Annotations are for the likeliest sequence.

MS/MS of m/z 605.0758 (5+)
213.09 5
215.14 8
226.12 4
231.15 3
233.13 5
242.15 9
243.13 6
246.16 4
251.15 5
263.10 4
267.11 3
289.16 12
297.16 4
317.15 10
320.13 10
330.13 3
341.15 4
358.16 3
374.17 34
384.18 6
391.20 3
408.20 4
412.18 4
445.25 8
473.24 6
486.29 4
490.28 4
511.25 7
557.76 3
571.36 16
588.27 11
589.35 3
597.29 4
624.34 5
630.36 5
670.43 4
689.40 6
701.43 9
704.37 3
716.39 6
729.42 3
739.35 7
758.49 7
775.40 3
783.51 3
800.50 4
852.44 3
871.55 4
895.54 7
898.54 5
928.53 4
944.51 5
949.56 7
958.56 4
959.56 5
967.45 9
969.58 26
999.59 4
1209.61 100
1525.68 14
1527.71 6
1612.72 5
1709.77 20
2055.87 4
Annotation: b5 511.25, y8-NH3(2+) 557.76, b6 624.34, y5 716.39, y11 1525.68, y12 1612.72, y13 1709.77, y16 2055.87
Candidates: {"VDPQALVGWADC[+57.0215]PSPC[+57.0215]HHYDHQYLR": "90%"}
Modifications: carbamidomethylation on C12 and carbamidomethylation on C16; Theoretical neutral mass: 3020.3446 Da; Precursor mass error: -0.7 ppm; Intensity explained: 12%; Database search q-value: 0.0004; Measured neutral mass: 3020.343 Da

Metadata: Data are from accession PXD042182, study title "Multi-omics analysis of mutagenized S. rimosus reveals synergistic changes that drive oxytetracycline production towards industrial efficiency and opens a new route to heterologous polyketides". The sample under study is from Streptomyces rimosus subsp. rimosus. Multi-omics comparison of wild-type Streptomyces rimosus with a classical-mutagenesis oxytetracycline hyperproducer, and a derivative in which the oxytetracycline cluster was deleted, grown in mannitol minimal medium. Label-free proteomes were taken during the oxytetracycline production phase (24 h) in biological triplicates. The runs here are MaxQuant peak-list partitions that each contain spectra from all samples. The sample: material: cells. Peptides were produced with trypsin as the protease. Spectrometer: Q Exactive HF. Where isotope peaks gave a fragment's charge, it was converted to its singly charged m/z.